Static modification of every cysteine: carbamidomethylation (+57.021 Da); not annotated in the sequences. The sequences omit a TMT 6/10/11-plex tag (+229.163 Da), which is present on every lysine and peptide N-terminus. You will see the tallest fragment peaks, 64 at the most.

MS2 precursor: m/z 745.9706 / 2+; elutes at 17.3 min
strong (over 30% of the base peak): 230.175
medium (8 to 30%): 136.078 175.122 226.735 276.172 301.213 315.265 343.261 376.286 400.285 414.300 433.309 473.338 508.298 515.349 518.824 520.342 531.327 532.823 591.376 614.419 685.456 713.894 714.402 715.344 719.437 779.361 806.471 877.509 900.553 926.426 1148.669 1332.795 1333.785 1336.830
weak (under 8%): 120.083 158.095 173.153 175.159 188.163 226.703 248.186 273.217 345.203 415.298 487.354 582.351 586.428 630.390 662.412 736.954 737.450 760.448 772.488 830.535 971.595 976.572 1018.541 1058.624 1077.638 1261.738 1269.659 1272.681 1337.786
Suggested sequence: LATVASGAASGK
Estimated probability: 99%
Monoisotopic mass: 1489.8870 Da; Precursor mass error: +26.6 ppm; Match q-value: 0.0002; Residues the ladder does not order: none
Ion assignments: 230.18 is tag ion | 515.35 is b3 | 343.26 is b1 | 877.51 is y8 | 614.42 is b4 | 806.47 is y7 | 414.30 is b2 | 376.29 is y1 | 1148.67 is y11 | 685.46 is b5 | 520.34 is y3 | 315.27 is a1 | 433.31 is y2 | 719.44 is y6 | 591.38 is y4 | 900.55 is b8 | 976.57 is y9 | 737.45 is prec-NH3++ | 1077.64 is y10 | 736.95 is prec-H2O++ | 971.60 is b9 | 772.49 is b6 | 662.41 is y5 | 1058.62 is b10 | 415.30 is y2-H2O | 586.43 is a4 | 487.35 is a3

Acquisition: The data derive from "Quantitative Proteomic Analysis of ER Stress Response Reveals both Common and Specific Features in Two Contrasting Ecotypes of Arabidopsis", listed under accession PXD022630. The sample under study is from Arabidopsis thaliana. Sample conditions: material: whole seedlings. Protease used: trypsin. Spectra were recorded on Q Exactive using HCD fragmentation.